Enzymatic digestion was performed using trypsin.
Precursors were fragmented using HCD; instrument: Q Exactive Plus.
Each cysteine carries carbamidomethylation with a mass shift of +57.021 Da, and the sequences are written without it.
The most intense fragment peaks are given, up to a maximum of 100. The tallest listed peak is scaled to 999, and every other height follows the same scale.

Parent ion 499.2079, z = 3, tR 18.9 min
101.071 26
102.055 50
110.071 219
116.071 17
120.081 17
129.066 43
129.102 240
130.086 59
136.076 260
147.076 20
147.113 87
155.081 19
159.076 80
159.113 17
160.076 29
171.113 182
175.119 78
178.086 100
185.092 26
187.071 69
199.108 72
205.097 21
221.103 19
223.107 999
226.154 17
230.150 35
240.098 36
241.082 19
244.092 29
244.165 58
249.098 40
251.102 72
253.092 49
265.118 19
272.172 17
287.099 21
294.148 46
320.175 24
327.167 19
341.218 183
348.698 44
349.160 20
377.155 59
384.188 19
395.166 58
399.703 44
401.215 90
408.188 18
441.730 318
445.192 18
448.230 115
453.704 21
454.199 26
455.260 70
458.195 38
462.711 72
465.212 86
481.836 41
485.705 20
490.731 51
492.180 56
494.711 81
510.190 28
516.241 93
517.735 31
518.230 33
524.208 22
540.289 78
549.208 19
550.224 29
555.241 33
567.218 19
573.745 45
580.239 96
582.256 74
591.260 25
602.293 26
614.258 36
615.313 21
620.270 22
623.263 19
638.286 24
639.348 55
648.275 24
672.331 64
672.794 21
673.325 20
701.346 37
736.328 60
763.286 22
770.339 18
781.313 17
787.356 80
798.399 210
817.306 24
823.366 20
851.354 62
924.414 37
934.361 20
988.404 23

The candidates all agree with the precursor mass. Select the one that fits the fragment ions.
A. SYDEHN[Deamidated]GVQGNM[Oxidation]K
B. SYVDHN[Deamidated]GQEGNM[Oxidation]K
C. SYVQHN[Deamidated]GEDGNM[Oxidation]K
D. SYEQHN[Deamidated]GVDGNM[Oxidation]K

Answer: D

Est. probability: 0.99
Fragment assignments: immonium Q (101.071), immonium E (102.055), immonium H (110.071), y1-H2O (129.102), y1-NH3 (130.086), immonium Y (136.076), y1 (147.113), a2 (223.107), y2-CH4SO (230.150), b2 (251.102), internal-DGN (287.099), y2 (294.148), internal-EQH-H2O (377.155), internal-EQH (395.166), y4-CH4SO (401.215), y3 (408.188), y9-CH4SO++ (462.711), y4 (465.212), y9-H2O++ (485.705), y9++ (494.711), internal-EQHN[Deamidated] (510.190), y5-CH4SO (516.241), y10-NH3++ (550.224), y5 (580.239), y11-CH4SO++ (591.260), y11-H2O++ (614.258), y6-CH4SO (615.313), y11++ (623.263), y7-CH4SO (672.331), y7 (736.328), y8-CH4SO (787.356), b7 (817.306), y8 (851.354), y9-CH4SO (924.414), y9 (988.404)